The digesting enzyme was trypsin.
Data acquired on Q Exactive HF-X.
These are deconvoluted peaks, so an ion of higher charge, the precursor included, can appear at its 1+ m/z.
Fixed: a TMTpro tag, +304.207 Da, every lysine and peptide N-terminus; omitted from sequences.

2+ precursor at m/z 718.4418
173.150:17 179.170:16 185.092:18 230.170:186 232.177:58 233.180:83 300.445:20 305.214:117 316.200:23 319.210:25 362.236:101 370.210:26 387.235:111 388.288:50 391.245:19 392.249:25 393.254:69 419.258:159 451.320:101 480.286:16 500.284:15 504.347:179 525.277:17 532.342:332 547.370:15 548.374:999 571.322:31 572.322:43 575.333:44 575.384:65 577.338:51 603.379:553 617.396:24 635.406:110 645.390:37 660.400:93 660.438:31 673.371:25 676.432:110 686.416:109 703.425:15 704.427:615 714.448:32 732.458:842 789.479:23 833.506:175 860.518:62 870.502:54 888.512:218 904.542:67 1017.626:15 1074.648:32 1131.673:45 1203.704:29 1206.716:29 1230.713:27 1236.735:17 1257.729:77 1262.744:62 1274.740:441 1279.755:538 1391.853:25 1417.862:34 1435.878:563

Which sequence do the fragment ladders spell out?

Since the precursor at m/z 718.4418 has charge 2+, its neutral mass is 1434.869 Da.

The y ladder begins at 19.018 (water plus a proton) and is read from the C-terminus:
y1 451.320: +432.302 = K(+304.21)
y2 548.374: +97.054 = P
y3 635.406: +87.032 = S
y4 732.458: +97.052 = P
y5 833.506: +101.048 = T
y6 904.542: +71.036 = A
y7 1017.626: +113.084 = L/I
y8 1074.648: +57.022 = G
MH+ minus the last y ion: 361.23 = G with the terminal +304.21

The b ions, taken from the N-terminus, build up from a proton (1.007):
b1 362.236: +361.229 = G with the terminal +304.21
b2 419.258: +57.022 = G
b3 532.342: +113.084 = L/I
b4 603.379: +71.037 = A
b5 704.427: +101.048 = T
b7 888.512: +184.085 = possibly P + S
From the end of the b ladder to the whole peptide (MH+, less water): 529.35 = possibly K(+304.21) + P

This spectrum was matched to GGLATPSPK, which has a computed mass of 1434.869 Da. Note that the steps do not separate L from I.

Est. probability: 99%
Ions assigned: y2 548.37, y4 732.46, b5 704.43, parent 1435.88, b4 603.38, b3 532.34, b7 888.51, a3 504.35, y5 833.51, b2 419.26, tag ion 305.21, a5 676.43, y3 635.41, b5-18 686.42, y1 451.32, b1 362.24, y6 904.54, a4 575.38, a7 860.52, b7-18 870.50, y4-18 714.45, y8 1074.65, y3-18 617.40, internal-PS 185.09, y7 1017.63